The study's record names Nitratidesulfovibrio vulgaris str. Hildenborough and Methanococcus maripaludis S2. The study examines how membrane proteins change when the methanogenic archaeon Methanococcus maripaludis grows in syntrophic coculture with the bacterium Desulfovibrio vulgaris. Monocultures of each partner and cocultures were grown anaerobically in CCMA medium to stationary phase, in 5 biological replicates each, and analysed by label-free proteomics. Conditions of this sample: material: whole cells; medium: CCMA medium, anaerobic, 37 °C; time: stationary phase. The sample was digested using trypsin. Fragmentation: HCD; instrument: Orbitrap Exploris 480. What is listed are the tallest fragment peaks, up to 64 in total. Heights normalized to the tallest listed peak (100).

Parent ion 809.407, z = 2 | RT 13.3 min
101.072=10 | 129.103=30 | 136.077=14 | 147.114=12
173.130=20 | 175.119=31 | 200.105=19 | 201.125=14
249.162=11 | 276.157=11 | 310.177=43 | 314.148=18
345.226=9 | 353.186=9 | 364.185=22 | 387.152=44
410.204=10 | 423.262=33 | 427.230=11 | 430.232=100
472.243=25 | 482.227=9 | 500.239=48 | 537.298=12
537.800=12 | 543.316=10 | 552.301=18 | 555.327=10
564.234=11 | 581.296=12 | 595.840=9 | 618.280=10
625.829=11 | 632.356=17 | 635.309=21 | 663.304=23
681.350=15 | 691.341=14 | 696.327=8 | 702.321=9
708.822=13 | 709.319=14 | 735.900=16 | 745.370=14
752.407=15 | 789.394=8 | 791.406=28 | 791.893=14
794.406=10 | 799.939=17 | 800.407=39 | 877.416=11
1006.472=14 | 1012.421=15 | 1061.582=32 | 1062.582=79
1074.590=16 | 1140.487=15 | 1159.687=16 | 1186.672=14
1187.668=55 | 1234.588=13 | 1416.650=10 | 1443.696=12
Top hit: VAGRVEEMSAGGEAVR [0.90]
Matched intensity: 10%
Cleavages seen: 5 of 15
Precursor neutral mass: 1616.799 Da
Order not fixed by the main ion series: V1-R4, V5-E6, M8-E13, A14-V15
Fragment ions: 175.12 y1, 345.23 y3, 800.41 precursor-18^2+, 877.42 y9, 1006.47 y10, 1234.59 y12, 1443.70 b15